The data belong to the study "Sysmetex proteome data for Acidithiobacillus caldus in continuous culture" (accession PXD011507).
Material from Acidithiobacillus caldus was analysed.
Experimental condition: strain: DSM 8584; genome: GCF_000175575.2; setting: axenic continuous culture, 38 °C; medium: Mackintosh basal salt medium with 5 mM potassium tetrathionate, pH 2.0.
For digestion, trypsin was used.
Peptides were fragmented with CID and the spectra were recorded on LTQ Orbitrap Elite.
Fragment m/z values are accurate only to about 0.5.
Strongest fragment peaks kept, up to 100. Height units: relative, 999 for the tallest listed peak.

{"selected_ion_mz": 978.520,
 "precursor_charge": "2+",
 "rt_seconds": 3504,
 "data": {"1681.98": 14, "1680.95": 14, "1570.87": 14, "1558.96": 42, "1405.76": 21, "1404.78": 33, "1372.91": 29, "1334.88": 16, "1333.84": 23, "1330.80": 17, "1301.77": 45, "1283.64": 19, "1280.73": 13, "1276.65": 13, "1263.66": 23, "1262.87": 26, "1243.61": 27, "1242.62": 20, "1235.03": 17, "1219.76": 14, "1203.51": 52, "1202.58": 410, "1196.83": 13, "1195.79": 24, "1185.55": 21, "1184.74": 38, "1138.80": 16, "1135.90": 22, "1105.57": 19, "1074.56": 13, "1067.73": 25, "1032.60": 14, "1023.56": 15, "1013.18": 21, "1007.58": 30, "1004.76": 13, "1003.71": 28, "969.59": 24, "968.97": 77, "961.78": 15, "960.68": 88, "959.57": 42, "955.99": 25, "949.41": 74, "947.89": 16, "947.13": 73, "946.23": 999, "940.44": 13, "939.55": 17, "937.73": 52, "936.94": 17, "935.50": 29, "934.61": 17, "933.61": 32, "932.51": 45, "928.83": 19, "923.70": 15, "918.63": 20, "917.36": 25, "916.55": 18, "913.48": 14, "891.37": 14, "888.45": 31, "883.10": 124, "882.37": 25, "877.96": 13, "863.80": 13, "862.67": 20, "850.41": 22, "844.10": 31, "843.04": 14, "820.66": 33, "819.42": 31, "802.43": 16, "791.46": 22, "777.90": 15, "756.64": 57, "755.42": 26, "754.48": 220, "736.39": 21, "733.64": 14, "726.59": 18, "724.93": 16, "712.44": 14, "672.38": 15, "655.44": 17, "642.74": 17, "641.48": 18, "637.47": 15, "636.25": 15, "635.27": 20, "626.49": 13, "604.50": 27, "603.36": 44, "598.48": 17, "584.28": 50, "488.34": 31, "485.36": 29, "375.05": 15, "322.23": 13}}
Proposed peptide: LGVKGEAVPGVSYNFQYK
Chance of being right: 0.90
Elemental formula: C91H138N22O26 | Monoisotopic mass: 1955.0153 Da | Intensity explained: 27% | Cleavages seen: 6 of 17 | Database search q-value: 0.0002 | Protein match: Porin (BAE27_08655, A0A1E7YM41) | Species: Acidithiobacillus caldus | Precursor neutral mass: 1955.025 Da | Stretches of unproven order: L1-V3, G5-E6, P9-V11, S12-K18
Explained peaks:
ion	m/z
b6	584.28
b8-H2O	736.39
b8	754.48
b8 13C	755.42
y15(2+)	844.10
y7-NH3	932.51
y7-NH3 13C	933.61
y7	949.41
parent-H2O(2+)	969.59
b11	1007.58
y10	1202.58
y10 13C	1203.51
y11	1301.77
y14	1558.96